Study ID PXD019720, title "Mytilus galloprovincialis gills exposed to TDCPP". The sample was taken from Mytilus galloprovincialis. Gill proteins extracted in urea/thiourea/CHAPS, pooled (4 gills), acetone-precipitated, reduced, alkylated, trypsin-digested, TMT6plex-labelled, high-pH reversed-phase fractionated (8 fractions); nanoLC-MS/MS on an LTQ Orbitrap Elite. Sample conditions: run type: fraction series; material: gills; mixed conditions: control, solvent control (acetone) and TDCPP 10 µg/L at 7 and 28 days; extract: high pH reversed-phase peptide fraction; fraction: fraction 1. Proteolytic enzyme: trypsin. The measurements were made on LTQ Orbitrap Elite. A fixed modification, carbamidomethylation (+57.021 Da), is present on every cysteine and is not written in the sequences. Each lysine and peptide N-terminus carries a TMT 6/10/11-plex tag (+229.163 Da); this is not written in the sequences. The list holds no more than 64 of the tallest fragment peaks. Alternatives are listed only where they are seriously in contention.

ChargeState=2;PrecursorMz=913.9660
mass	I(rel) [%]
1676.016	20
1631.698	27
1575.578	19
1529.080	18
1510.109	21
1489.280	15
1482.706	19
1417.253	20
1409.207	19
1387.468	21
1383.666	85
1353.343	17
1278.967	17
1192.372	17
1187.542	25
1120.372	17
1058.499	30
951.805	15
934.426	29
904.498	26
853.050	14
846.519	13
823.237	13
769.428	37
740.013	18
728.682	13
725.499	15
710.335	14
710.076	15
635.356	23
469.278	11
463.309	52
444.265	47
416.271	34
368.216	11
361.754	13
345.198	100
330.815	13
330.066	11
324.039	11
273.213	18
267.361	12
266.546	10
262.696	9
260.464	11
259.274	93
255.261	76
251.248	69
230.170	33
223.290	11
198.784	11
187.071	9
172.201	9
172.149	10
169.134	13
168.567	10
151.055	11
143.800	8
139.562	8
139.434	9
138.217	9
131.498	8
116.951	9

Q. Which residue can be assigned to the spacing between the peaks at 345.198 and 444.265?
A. That is a gap of 99.067, so it matches valine (V) (residue mass 99.068).

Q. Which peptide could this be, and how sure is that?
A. DVPVEYMEGDSK [firm]

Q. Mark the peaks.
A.
m/z 463.309: y2
m/z 635.356: y4
m/z 1058.499: y7
m/z 1187.542: y8
m/z 1383.666: y10
m/z 345.198: b1
m/z 444.265: b2
m/z 769.428: b5
m/z 416.271: a2
m/z 230.170: cleaved tag

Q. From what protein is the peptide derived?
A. Protein TBATA (MGAL_10B048686, A0A8B6BVV3), residues 288 to 299.

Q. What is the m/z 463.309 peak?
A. For m/z 463.309, the assignment is y2: the last 2 residues (SK), charge 1+.

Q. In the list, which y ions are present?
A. y2, y4, y7, y8 and y10.